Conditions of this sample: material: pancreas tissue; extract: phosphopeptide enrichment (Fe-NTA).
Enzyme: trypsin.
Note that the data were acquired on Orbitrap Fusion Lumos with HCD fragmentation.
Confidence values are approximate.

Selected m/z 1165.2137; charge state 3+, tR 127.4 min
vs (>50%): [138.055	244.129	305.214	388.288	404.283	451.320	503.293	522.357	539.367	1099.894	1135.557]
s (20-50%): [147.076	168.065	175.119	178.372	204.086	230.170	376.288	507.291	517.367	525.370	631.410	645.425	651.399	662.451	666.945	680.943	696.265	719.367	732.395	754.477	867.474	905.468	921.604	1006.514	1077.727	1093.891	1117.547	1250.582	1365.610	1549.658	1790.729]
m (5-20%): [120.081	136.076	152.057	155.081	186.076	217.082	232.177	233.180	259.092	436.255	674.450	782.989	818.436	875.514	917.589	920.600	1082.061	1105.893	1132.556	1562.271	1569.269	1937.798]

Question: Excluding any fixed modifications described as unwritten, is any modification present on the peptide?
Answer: Yes, this peptide has a TMTpro tag on the N-terminus, a TMTpro tag on K4, phosphorylation on S10 and phosphorylation on S12.

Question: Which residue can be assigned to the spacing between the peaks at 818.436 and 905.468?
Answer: Subtraction gives 87.032, which matches the residue mass of serine (S) (87.032).

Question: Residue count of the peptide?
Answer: 25 residues.

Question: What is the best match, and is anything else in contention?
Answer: [TMTpro]-VLQK[TMTpro]PSVFGS[Phospho]DS[Phospho]DDDETSVSESLQR 99%

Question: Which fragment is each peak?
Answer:
  404.28 b1
  539.37 b4^2
  305.21 whole tag
  1135.56 y10
  503.29 y4
  517.37 b2
  719.37 y6
  645.43 b3
  1250.58 y11
  376.29 a1
  905.47 y8
  1365.61 y12
  680.94 b7^2
  1006.51 y9
  175.12 y1
  754.48 b8^2
  631.41 b6^2
  1549.66 y14-98
  1077.73 b4
  1117.55 y10-18
  120.08 immonium F
  818.44 y7
  217.08 int(SE)
  674.45 int(LQK[TMTpro])
  782.99 b9^2
  1132.56 p-98^3

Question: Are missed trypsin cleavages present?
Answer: No, none.

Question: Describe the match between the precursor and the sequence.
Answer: Since the calculated m/z is 1165.2138, the error works out to -0.1 ppm.

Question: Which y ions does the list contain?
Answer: y1, y4, y6, y7, y8, y9, y10, y11 and y12.

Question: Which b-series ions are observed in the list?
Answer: b1, b2, b3, b4, b6, b7, b8 and b9.